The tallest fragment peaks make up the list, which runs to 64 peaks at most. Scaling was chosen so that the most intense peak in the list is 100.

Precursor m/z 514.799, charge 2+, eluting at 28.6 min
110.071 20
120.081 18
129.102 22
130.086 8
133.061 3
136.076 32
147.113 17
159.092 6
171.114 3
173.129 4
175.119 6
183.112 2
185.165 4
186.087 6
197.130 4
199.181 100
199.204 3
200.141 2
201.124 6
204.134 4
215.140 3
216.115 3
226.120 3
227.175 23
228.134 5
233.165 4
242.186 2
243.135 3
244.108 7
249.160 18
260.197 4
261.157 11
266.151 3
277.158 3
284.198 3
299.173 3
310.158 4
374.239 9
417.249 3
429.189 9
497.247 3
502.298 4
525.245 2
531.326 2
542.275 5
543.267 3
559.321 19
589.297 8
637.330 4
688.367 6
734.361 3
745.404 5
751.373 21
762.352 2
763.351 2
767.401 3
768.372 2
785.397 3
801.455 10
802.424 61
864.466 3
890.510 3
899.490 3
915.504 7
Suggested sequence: LIGWGQINK, 99%
Elemental formula: C48H77N13O12; Theoretical neutral mass: 1027.5815 Da; Order not fixed by the main ion series: none
Fragment matches:
199.18 a2
802.42 y7
227.18 b2
129.10 y1-H2O
559.32 y5
147.11 y1
261.16 y2
429.19 internal GWGQ
374.24 y3
130.09 y1-NH3
244.11 internal GW
915.50 y8
186.09 internal GQ
159.09 imm. W
745.40 y6
228.13 internal IN
502.30 y4
785.40 y7-NH3
864.47 b8-H2O
284.20 b3
243.14 y4-NH3++
216.12 internal GW-CO
299.17 internal GQI
171.11 internal IG
200.14 internal IN-CO

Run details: Sample conditions: organism: Plasmodium falciparum; strain: NF54; extract: streptavidin pull-down of biotinylated proteins; method: nanoLC-MS/MS Orbitrap Exploris 480 DDA positive mode. Peptides were generated by digestion with trypsin. Peptides were fragmented with HCD.